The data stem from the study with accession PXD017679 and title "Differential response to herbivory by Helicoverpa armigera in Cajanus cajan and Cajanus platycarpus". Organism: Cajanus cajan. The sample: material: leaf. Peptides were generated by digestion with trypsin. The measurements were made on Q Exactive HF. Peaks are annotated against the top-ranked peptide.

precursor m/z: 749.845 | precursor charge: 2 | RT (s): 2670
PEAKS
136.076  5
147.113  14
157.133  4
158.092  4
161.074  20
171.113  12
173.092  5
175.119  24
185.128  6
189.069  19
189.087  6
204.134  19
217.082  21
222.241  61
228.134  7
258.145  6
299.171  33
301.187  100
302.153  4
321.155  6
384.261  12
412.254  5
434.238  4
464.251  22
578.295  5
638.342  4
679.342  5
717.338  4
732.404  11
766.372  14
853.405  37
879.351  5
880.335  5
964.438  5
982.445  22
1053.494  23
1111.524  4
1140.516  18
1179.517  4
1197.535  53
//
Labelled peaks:
- Imm-Y, 136.076
- y(1), 147.113
- a(2), 161.074
- internal IG, 171.113
- b(2), 189.069
- internal ST, 189.087
- y(2), 204.134
- internal ES, 217.082
- internal IGS, 258.145
- y(3), 301.187
- b(3), 302.153
- y(4), 464.251
- y(5), 578.295
- y(6), 679.342
- y(7), 766.372
- y(8), 853.405
- y(9)-H2O, 964.438
- y(9), 982.445
- y(10), 1053.494
- y(11), 1140.516
- y(12)-H2O, 1179.517
- y(12), 1197.535
Peptide: GMIGSAESSTNYPGK
Confidence in the match: 99%
PTMs: none; Monoisotopic mass: 1497.6770 Da; Intensity explained: 68%; Backbone bonds with an ion: 13 of 14; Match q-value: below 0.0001; Protein match: Uncharacterized protein C5H10.03 (KK1_032189, A0A151RUM8); Position in protein: 283-297; Protein's organism: Cajanus cajan; Measured neutral mass: 1497.675 Da; Stretches of unproven order: G1-M2